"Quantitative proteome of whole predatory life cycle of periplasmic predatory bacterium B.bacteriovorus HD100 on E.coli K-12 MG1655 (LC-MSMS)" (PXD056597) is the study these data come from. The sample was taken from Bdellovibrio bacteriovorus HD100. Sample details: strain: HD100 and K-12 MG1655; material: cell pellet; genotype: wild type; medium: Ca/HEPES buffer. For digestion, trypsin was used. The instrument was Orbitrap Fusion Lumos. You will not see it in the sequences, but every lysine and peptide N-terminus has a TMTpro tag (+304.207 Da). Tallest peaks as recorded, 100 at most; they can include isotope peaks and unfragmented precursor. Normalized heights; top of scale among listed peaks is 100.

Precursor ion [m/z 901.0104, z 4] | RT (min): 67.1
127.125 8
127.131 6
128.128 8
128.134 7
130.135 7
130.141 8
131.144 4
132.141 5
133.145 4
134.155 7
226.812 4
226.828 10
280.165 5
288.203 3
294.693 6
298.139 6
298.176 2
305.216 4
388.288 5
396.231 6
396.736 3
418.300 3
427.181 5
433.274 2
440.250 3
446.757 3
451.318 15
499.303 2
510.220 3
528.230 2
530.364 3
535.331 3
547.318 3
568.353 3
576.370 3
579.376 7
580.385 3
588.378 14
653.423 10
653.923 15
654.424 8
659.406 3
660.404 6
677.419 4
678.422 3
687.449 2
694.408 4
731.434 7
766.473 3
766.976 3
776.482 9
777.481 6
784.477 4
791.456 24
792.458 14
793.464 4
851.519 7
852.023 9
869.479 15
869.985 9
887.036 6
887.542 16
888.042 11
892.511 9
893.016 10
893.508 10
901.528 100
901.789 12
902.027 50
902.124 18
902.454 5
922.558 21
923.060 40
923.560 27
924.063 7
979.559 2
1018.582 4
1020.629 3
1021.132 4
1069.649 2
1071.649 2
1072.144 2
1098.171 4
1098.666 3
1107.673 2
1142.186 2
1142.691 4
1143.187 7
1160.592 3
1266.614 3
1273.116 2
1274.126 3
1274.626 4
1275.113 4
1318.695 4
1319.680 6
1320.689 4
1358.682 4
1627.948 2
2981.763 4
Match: TAVTVPKPEAVAAPVTAAPAEETPDQK, 99%
Modified residues: only the fixed ones
Chemical formula: C142[13C]21H269N33[15N]6O50
Theoretical neutral mass: 3600.0232 Da
Cleavages seen: 15 of 26
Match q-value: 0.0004
Source protein: Probable O-linked GlcNAc transferase (Bd3840, Q6MGT2)
Protein positions: 99-125
Protein's organism: Bdellovibrio bacteriovorus
Measured neutral mass: 3600.012 Da
Order not shown by the fragments: T1-V3, P6-K7, P8-E9, A10-V11, P14-V15, T16-A18, P19-E22
Annotation:
reporter: 127.125
reporter: 127.131
reporter: 128.128
reporter: 128.134
reporter: 130.135
reporter: 130.141
reporter: 131.144
reporter: 132.141
reporter: 133.145
reporter: 134.155
internal TVP-H2O: 280.165
internal PEA: 298.139
internal TVP: 298.176
intact tag: 305.216
y4++: 396.231
y4++ 13C: 396.736
internal PAEE: 427.181
internal PVTAA: 440.250
y5++: 446.757
y1: 451.318
internal PAEET: 528.230
b3: 576.370
y2: 579.376
y2 13C: 580.385
b7++: 653.423
b7++ 13C: 653.923
b7++ 13C2: 654.424
b4-H2O: 659.406
b4: 677.419
b4 13C: 678.422
y3: 694.408
b9++: 766.473
b9++ 13C: 766.976
b5: 776.482
b5 13C: 777.481
y4: 791.456
y4 13C: 792.458
y4 13C2: 793.464
b11++: 851.519
b11++ 13C: 852.023
b12++: 887.036
y5: 892.511
y5 13C: 893.508
b13++: 922.558
b13++ 13C: 923.060
b13++ 13C2: 923.560
b13++ 13C3: 924.063
b15++: 1020.629
b15++ 13C: 1021.132
b17-NH3++: 1098.171
b17-NH3++ 13C: 1098.666
b18++: 1142.186
b18++ 13C: 1142.691
b18++ 13C2: 1143.187
y9: 1318.695